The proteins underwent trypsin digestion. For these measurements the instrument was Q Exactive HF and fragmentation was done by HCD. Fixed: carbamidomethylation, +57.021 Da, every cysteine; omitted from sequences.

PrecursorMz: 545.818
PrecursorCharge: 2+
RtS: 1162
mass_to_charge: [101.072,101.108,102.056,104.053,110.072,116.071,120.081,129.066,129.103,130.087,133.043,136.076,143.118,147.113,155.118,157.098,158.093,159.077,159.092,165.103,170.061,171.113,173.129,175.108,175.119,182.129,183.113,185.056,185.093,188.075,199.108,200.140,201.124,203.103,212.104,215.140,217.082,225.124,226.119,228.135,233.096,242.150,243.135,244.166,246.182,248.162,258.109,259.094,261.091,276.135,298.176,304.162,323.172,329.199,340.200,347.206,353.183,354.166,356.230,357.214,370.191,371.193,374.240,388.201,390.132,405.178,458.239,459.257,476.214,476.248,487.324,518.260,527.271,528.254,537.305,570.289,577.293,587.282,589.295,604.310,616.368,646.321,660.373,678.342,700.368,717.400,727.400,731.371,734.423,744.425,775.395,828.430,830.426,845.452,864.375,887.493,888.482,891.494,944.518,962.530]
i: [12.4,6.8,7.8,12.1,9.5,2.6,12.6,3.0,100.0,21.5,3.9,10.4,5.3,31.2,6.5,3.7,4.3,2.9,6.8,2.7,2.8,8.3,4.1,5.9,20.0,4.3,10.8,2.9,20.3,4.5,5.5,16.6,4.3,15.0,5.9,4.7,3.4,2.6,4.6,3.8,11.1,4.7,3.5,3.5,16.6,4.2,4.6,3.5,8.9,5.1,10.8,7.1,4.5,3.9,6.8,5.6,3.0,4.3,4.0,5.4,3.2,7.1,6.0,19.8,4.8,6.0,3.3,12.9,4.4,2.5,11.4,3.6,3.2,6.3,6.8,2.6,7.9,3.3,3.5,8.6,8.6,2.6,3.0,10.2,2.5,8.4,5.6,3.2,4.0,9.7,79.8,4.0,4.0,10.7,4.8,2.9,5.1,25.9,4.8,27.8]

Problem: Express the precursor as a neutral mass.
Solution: M = (m/z − 1.00728) × 2 = 1089.621 Da.

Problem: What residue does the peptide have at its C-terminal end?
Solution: K, lysine.

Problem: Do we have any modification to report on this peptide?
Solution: Negative.

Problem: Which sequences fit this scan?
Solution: KAFQELQVK (0.99)

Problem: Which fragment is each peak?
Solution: 101.07 = Q immonium; 101.11 = a1; 102.06 = E immonium; 120.08 = F immonium; 129.10 = y1-H2O; 130.09 = y1-NH3; 147.11 = y1; 182.13 = b2-H2O; 183.11 = b2-NH3; 200.14 = b2; 244.17 = y4²⁺; 246.18 = y2; 329.20 = b3-H2O; 347.21 = b3; 353.18 = int(QEL-H2O); 356.23 = y3-H2O; 357.21 = y3-NH3; 371.19 = int(QEL); 374.24 = y3; 405.18 = int(FQE); 458.24 = b4-NH3; 476.21 = int(AFQE); 487.32 = y4; 518.26 = int(FQEL); 537.31 = prec-NH3²⁺; 587.28 = b5-NH3; 604.31 = b5; 616.37 = y5; 700.37 = b6-NH3; 717.40 = b6; 727.40 = y6-NH3; 744.43 = y6; 828.43 = b7-NH3; 845.45 = b7; 891.49 = y7; 944.52 = b8; 962.53 = y8

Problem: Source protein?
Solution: Prefoldin subunit 1-like (LOC116288564, A0A6P8H4F3, Actinia tenebrosa), residues 11 to 19.